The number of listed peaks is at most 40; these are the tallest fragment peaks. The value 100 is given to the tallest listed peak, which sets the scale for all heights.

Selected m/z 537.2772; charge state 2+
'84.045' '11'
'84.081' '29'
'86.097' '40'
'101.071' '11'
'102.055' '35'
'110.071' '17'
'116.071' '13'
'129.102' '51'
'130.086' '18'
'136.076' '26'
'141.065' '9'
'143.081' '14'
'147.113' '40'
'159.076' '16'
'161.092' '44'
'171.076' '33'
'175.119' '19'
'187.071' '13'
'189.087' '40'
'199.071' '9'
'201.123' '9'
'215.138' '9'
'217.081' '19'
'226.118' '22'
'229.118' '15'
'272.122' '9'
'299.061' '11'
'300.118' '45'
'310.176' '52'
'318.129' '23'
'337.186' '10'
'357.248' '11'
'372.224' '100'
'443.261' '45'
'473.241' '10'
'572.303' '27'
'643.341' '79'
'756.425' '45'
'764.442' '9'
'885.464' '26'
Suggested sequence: TSELAEAPQK
P(correct): 99%
Lower-ranked matches: none found
Mods: none
Chemical formula: C45H76N12O18
Matched intensity: 75%
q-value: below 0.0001
Protein's organism: Mus musculus
Measured neutral mass: 1072.540 Da
Stretches of unproven order: T1-S2, P8-Q9
Peaks accounted for: Imm-E-H2O 84.045; Imm-K-NH3 84.081; Imm-L/I 86.097; Imm-Q 101.071; Imm-E 102.055; y1-H2O+ 129.102; y1-NH3+ 130.086; y1+ 147.113; a2+ 161.092; b2-H2O+ 171.076; b2+ 189.087; internal SE-H2O 199.071; internal SE 217.081; internal PQ 226.118; internal AEA 272.122; b3-H2O+ 300.118; b3+ 318.129; y3+ 372.224; y4+ 443.261; y5+ 572.303; y6+ 643.341; y7+ 756.425; y8+ 885.464

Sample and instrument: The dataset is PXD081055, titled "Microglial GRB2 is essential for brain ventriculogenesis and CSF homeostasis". The sample was prepared from Mus musculus. Digested with trypsin. Which instrument and fragmentation? Q Exactive Plus and HCD.